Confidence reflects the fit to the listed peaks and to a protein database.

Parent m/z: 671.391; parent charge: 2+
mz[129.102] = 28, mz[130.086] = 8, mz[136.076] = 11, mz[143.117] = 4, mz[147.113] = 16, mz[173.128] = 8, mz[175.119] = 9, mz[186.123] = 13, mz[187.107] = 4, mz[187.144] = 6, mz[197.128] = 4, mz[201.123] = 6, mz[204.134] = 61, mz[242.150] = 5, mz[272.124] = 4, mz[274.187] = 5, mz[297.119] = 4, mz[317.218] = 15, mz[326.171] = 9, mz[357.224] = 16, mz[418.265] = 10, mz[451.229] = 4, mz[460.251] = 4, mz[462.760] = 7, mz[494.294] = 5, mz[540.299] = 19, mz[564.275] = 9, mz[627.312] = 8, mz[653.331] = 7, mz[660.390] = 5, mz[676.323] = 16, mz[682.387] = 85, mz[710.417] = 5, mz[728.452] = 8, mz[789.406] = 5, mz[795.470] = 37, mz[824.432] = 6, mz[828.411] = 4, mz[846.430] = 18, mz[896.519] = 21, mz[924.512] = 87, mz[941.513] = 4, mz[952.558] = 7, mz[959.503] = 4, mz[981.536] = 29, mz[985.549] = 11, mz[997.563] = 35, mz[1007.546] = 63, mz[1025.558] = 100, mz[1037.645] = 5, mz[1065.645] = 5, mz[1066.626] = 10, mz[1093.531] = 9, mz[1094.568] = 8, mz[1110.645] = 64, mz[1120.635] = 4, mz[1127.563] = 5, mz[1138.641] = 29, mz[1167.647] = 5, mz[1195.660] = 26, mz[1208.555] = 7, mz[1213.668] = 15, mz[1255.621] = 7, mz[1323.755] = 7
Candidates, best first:
#1 SLRPLDIETIGK [99%]
PTMs: none
Molecular formula: C59H104N16O19
Intensity explained: 72%
Measured neutral mass: 1340.767 Da
Peaks accounted for:
y(1)-H2O 129.10
y(1)-NH3 130.09
y(1) 147.11
a(2) 173.13
y(2)-H2O 186.12
y(2)-NH3 187.11
b(2) 201.12
y(2) 204.13
y(3) 317.22
int. PLD 326.17
b(3) 357.22
y(4) 418.27
b(8)++ 462.76
y(6) 660.39
b(6) 682.39
b(7) 795.47
a(8) 896.52
b(8) 924.51
y(9) 985.55
a(9) 997.56
b(9)-H2O 1007.55
b(9) 1025.56
a(10) 1110.65
b(10)-H2O 1120.64
b(10) 1138.64
b(11) 1195.66

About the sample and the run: The sample: organism: Cuerna striata; material: spermatostyles (pooled from several males); extract: SDS-PAGE gel slice, in-gel tryptic digest; fraction: gel slice 4. Proteolytic enzyme: trypsin. The experiment used Orbitrap Fusion Lumos as its mass spectrometer.